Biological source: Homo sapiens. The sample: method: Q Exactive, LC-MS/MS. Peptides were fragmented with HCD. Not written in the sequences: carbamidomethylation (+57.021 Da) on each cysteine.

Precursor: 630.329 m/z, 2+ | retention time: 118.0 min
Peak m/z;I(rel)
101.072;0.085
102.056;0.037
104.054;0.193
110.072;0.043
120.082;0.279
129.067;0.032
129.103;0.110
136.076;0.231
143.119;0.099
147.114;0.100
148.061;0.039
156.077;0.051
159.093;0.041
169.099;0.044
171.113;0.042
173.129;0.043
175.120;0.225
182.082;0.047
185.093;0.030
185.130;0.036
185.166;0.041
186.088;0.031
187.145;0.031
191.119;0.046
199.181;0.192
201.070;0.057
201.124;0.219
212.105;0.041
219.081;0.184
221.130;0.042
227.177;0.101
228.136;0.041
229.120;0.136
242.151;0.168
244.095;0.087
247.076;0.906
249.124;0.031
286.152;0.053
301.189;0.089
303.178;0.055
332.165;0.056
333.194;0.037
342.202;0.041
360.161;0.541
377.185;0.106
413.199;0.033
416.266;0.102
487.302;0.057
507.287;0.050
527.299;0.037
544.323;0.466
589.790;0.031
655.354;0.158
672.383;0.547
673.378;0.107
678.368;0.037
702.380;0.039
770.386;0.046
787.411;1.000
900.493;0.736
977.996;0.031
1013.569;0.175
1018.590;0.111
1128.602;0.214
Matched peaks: 175.120 is y1, 303.178 is y2, 416.266 is y3, 487.302 is y4, 544.323 is y5, 672.383 is y6, 787.411 is y7, 900.493 is y8, 1128.602 is y10, 247.076 is b2, 360.161 is b3, 286.152 is y2-NH3, 527.299 is y5-NH3, 655.354 is y6-NH3, 770.386 is y7-NH3, 219.081 is a2, 332.165 is a3, 129.067 is int GA, 185.130 is int AL, 186.088 is int QG, 199.181 is int IL-CO, 201.124 is int DI-CO, 227.177 is int IL, 229.120 is int DI, 242.151 is int LQ, 244.095 is int DQ, 342.202 is int DIL, 101.072 is imm Q, 104.054 is imm M
Match: MDILDQGALQR
Confidence: confident, 99%
Formula: C52H90N16O18S; Share of listed intensity explained: 74%; Bonds covered: 10 of 10; Protein: UDP-glucose 4-epimerase (GALE, Q14376)